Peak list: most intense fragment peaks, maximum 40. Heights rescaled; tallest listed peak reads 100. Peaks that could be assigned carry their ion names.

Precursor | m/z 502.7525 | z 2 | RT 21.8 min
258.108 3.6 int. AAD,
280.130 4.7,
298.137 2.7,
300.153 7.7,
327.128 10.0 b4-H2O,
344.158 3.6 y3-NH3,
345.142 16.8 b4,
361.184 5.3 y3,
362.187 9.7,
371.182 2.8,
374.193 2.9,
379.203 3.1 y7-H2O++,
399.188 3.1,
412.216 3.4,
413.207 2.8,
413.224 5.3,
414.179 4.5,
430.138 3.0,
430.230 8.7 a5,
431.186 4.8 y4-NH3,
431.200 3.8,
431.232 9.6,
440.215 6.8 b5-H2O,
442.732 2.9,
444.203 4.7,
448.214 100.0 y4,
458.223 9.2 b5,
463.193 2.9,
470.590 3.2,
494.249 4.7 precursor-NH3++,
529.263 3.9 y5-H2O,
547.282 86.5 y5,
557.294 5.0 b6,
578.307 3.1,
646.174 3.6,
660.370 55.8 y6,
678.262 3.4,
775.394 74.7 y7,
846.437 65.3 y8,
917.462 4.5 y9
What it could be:
1. SAADLVSGER (0.99)
PTMs: none
Chemical formula: C40H69N13O17
Bond coverage: 7 of 9
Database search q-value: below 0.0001
Protein's organism: Caulobacter vibrioides

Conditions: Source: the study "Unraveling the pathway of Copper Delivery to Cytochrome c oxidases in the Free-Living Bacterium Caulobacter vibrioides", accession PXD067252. The sample was sourced from Caulobacter vibrioides NA1000. Sample conditions: strain: NA1000; material: whole cells. Protein digestion was performed with trypsin. Instrument | timsTOF Pro.